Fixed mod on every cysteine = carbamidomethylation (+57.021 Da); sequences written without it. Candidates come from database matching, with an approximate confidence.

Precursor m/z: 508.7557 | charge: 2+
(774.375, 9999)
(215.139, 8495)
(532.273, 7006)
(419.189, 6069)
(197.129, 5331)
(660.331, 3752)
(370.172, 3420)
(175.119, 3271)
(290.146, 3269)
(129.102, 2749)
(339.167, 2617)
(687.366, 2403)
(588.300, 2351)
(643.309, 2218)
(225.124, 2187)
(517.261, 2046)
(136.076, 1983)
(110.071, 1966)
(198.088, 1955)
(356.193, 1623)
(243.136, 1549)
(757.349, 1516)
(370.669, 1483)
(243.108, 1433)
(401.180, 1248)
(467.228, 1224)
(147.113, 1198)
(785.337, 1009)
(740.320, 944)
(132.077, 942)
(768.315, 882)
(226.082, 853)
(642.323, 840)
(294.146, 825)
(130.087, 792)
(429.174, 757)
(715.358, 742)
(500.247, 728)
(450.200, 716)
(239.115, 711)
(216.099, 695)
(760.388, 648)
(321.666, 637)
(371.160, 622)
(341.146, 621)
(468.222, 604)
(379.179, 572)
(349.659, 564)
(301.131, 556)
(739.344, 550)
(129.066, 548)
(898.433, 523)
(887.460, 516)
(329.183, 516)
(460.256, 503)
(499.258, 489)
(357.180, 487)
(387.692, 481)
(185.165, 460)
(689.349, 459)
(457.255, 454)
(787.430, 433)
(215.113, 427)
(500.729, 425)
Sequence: ELNQLEDR
Confidence in the match: secure, 99%
Chemical formula: C41H69N13O17; Monoisotopic mass: 1015.4934 Da; Explained intensity: 58%; Bonds covered: 7 of 7; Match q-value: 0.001; Source protein: Fibrillin-1 (Fbn1, Q61554); Protein positions: 2843-2850; Protein's organism: Mus musculus
What each peak is: {"175.119": "y1", "215.113": "NQ-28 internal", "215.139": "a2", "225.124": "b2-18", "243.108": "NQ internal", "243.136": "b2", "290.146": "y2", "321.666": "y5-18^2", "329.183": "a3", "339.167": "b3-18", "356.193": "LNQ internal", "357.180": "b3", "379.179": "y6-17^2", "387.692": "y6^2", "401.180": "y3-18", "419.189": "y3", "467.228": "b4-18", "500.247": "prec-17^2", "532.273": "y4", "642.323": "y5-18", "643.309": "y5-17", "660.331": "y5", "757.349": "y6-17", "774.375": "y6", "887.460": "y7"}

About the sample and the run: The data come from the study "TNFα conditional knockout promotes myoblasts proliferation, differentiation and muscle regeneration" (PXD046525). Organism(s): Mus musculus. Sample details: material: primary myoblasts; genotype: floxed control (Tnf flox); time: 2 days differentiation; extract: cytoplasmic protein fraction. Proteins were subjected to digestion with trypsin. The measurements used Orbitrap Exploris 480 as the mass spectrometer and HCD for fragmentation.